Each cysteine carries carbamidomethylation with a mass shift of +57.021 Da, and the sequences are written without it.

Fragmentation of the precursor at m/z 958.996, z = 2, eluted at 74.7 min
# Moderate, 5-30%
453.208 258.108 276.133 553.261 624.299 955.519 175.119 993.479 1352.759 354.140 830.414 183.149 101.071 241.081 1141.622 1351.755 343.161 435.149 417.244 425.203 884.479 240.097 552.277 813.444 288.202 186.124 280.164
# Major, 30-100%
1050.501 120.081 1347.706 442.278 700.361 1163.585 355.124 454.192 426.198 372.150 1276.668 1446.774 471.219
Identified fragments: -
Top candidate: not identified
Observed mass: 1915.977 Da

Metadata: The sample was prepared from Arabidopsis thaliana. Recorded for this sample: material: immunoprecipitated protein; extract: immunoprecipitation, tryptic digest. The proteins had been digested by trypsin. Fragmentation by HCD; spectra measured on Q Exactive HF.